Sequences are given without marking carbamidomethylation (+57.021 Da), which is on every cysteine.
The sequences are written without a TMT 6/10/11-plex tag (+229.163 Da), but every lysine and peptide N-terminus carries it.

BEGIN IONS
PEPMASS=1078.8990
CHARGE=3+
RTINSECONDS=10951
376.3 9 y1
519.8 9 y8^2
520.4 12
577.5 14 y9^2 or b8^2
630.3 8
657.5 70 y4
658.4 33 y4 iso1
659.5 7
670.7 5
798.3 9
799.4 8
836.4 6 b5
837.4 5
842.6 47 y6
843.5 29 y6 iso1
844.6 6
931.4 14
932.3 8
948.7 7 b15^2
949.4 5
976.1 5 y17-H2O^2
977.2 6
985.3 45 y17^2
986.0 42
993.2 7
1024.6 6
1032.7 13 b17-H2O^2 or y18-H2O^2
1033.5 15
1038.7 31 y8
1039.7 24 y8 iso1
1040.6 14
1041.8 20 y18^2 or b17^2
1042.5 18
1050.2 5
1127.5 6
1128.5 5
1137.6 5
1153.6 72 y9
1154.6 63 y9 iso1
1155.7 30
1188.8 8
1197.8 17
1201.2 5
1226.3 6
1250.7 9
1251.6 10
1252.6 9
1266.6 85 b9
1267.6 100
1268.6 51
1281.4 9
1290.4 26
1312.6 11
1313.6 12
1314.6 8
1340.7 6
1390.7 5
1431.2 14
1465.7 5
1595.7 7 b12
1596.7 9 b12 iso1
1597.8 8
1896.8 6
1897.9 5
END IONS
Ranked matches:
  TEFTQGM(ox)ILPTMNGESVDPVGQPALK | fair
  TEFTQGMILPTM(ox)NGESVDPVGQPALK | speculative
Precursor neutral mass: 3233.675 Da

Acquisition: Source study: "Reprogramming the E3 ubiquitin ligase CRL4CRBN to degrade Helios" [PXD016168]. The sample analysed here came from Homo sapiens. Conditions of this sample: run type: fraction series; strain: Jurkat; material: cells; health: T-cell acute lymphoblastic leukemia cell line; time: 4 hours; tmt channels: vehicle (DMSO) x3, ALV1 1 µM, ALV2 1 µM; fraction: 5. Protease used: trypsin. Instrument: Orbitrap Fusion Lumos, CID. Fragment m/z values are accurate only to about 0.5.